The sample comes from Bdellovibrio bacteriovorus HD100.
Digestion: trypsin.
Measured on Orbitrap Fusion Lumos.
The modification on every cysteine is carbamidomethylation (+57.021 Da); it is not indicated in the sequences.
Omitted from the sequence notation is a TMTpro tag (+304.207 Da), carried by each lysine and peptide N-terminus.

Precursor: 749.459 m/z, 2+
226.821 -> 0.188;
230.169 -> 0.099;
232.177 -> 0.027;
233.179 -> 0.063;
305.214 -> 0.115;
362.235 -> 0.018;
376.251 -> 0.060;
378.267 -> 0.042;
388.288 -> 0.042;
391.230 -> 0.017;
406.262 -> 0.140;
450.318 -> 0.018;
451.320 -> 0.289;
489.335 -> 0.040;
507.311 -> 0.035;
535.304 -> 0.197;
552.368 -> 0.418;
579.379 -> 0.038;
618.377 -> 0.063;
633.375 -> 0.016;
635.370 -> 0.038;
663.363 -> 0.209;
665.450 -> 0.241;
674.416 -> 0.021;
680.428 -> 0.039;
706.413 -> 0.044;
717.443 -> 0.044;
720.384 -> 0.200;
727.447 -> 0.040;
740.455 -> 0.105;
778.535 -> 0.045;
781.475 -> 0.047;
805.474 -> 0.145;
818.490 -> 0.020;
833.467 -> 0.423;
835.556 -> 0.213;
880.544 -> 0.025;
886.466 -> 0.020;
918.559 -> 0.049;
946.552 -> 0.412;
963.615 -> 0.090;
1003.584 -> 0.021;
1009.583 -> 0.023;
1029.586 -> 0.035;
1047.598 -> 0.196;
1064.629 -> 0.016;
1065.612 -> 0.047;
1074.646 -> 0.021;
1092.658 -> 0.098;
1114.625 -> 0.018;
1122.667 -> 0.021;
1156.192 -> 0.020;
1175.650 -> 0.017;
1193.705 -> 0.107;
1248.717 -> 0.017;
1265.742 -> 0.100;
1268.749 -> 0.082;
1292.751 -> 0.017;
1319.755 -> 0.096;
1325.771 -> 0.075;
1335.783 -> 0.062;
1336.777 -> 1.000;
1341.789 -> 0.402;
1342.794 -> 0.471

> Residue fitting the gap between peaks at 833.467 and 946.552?
Observed 113.085, residue mass 113.084, matched to leucine or isoleucine (L/I).

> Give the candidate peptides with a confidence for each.
1) TEQGLITK: very strong

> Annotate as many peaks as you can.
833.47 b5 | 552.37 y2 | 946.55 b6 | 451.32 y1 | 665.45 y3 | 835.56 y5 | 663.36 b3 | 720.38 b4 | 535.30 b2 | 1047.60 b7 | 805.47 a5 | 406.26 b1 | 305.21 intact tag | 740.46 prec-H2O²⁺ | 1092.66 y7 | 963.62 y6 | 918.56 a6 | 778.54 y4 | 378.27 a1 | 635.37 a3 | 507.31 a2 | 1029.59 b7-H2O | 1074.65 y7-H2O

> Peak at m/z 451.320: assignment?
Ion: y1. m/z: 451.320. Corresponds to the last residue (K), charge 1+.

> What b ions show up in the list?
b1, b2, b3, b4, b5, b6 and b7.